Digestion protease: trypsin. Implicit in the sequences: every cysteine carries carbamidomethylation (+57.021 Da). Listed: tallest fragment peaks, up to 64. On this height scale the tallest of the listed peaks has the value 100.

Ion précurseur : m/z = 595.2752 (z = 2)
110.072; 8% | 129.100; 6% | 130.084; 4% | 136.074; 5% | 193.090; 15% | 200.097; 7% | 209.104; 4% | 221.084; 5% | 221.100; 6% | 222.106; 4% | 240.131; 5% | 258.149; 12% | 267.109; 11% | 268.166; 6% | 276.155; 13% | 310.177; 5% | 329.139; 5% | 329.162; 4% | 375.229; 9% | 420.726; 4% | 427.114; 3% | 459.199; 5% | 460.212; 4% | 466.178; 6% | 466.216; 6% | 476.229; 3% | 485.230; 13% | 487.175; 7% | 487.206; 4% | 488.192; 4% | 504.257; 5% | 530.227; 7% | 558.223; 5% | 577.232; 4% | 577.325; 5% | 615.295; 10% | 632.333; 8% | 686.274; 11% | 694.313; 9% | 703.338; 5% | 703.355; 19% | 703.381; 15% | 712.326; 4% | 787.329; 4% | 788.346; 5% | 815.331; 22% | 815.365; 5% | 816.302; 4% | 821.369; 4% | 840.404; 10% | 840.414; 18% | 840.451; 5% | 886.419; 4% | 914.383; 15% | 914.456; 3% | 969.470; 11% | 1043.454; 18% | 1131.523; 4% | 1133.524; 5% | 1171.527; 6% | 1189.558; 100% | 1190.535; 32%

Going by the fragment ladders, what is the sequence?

With a charge of 2+, the precursor at m/z 595.2752 amounts to 1188.536 Da as a neutral molecule.

Beginning at water plus a proton (19.018), read the y ions from the C-terminus:
y2 276.155: +257.137 = perhaps E + K, or R + T (order unknown)
y3 375.229: +99.074 = V
y4 504.257: +129.028 = E
y5 632.333: +128.076 = Q
y6 703.355: +71.022 = A
y7 840.414: +137.059 = H
y8 969.470: +129.056 = E
Last y ion to MH+: 220.07 = perhaps G + Y (order unknown)

b series, N-terminal residue first, counted from a proton (1.007):
b(n) 558.223: +557.216 = an open gap
b(n) 686.274: +128.051 = Q
b(n) 815.331: +129.057 = E
b(n) 914.383: +99.052 = V
From the final b ion to the full peptide (MH+, water subtracted): 257.15 = perhaps E + K, or R + T (order unknown)

These singly charged ions give only part of the sequence: (220.07 Da)EHAQEV(257.137 Da).

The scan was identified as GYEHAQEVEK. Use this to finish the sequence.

220.07 = GY (calculated 220.085)
257.137 = EK (calculated 257.138)
Total: 1188.541 Da calculated, 1188.536 Da from the precursor.

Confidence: high, 99%
Assignments: 110.072 (immonium H), 130.084 (y1-NH3), 136.074 (immonium Y), 258.149 (y2-H2O), 276.155 (y2), 375.229 (y3), 476.229 (y8-H2O²⁺), 485.230 (y8²⁺), 504.257 (y4), 558.223 (b5), 615.295 (y5-NH3), 632.333 (y5), 686.274 (b6), 703.355 (y6), 787.329 (a7), 815.331 (b7), 840.414 (y7), 914.383 (b8), 969.470 (y8), 1043.454 (b9)